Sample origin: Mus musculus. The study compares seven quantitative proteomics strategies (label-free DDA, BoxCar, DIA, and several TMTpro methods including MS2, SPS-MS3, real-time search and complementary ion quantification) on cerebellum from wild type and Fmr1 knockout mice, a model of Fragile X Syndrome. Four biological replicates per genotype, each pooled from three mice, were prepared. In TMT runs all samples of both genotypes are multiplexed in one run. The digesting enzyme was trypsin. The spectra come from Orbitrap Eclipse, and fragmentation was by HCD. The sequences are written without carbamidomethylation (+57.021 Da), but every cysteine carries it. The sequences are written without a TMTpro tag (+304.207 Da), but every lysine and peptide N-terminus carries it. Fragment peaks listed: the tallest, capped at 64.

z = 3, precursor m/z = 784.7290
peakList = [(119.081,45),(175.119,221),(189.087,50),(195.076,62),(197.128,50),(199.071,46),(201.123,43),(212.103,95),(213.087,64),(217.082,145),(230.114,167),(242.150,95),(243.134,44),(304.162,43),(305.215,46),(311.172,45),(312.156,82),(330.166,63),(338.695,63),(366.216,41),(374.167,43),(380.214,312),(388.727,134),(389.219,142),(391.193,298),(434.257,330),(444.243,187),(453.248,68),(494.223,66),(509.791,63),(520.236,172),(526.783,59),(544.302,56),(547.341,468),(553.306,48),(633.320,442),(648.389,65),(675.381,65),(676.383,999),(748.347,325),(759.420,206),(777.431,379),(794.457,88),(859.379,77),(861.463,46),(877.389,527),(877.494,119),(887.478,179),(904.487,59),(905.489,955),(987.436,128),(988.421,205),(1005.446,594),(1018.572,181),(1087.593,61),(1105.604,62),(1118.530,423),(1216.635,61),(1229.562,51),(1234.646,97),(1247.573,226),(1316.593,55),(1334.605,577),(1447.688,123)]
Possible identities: {"ELETQISELQEDLESER": 0.99}
Mods: only the fixed ones
Elemental formula: C92[13C]7H163N23[15N]2O40
Calculated monoisotopic mass: 2351.1665 Da
Matched intensity: 85%
Bond coverage: 16 of 16
Protein match: Myosin-9 (Myh9, Q8VDD5)
Location: 1108-1124
Order not fixed by the main ion series: none
Matched peaks:
175.119,y1
189.087,internal SE-CO
199.071,internal SE-H2O
201.123,internal IS
212.103,internal TQ-H2O
217.082,internal SE
230.114,internal TQ
242.150,internal QI
243.134,internal LE
304.162,y2
305.215,whole tag
312.156,internal ISE-H2O
330.166,internal ISE
374.167,y3-NH3
391.193,y3
434.257,b1
494.223,y8-H2O 2+
520.236,y4
547.341,b2
633.320,y5
648.389,a3
676.383,b3
748.347,y6
759.420,b4-H2O
777.431,b4
859.379,y7-H2O
877.389,y7
877.494,a5
887.478,b5-H2O
905.489,b5
987.436,y8-H2O
988.421,y8-NH3
1005.446,y8
1018.572,b6
1087.593,b7-H2O
1105.604,b7
1118.530,y9
1216.635,b8-H2O
1229.562,y10-H2O
1234.646,b8
1247.573,y10
1316.593,y11-H2O
1334.605,y11
1447.688,y12